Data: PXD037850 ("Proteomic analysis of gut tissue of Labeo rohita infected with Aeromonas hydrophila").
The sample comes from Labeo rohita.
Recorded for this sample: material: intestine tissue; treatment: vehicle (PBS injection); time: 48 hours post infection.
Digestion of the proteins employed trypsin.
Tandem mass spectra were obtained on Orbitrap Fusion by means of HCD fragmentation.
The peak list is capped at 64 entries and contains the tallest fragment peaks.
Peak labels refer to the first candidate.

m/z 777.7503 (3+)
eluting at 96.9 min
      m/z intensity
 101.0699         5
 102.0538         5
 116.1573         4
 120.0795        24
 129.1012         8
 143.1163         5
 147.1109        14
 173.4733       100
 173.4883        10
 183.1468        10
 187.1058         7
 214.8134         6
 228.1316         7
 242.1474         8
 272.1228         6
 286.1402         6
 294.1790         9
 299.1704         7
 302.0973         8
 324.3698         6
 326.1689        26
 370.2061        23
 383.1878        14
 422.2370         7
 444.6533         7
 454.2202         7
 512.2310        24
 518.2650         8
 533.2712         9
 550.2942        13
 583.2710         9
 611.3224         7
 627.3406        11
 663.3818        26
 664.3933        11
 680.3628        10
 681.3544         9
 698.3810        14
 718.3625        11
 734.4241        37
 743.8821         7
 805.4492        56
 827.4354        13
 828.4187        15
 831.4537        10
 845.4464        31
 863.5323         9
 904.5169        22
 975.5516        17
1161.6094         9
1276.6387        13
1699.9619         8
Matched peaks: 805.4492: y7, 734.4241: y6, 845.4464: b8, 326.1689: b3-NH3, 663.3818: y5, 120.0795: immonium F, 512.2310: internal-PLDGE, 370.2061: internal-LQQ, 904.5169: y8, 975.5516: y9, 828.4187: b8-NH3, 383.1878: internal-PLDG, 147.1109: y1, 698.3810: b7, 827.4354: b8-H2O, 1276.6387: y12, 550.2942: y4, 627.3406: b6, 680.3628: b7-H2O, 294.1790: y2, 533.2712: y4-NH3, 681.3544: b7-NH3, 1161.6094: y11, 583.2710: internal-PLDGEA, 242.1474: internal-LQ, 302.0973: internal-DGE, 129.1012: y1-H2O, 299.1704: internal-LQG, 454.2202: b4-NH3, 743.8821: y14^2, 422.2370: y3, 228.1316: internal-GVA, 101.0699: a1, 102.0538: immonium E
Hits:
- QTLQGVAFPLDGEAVAALQQFK - very strong
Mods: none
Molecular formula: C106H167N27O32
Monoisotopic mass: 2330.2270 Da
Precursor mass error: +0.9 ppm
Matched intensity: 69%
Cleavages seen: 14 of 21
Neutral mass: 2330.229 Da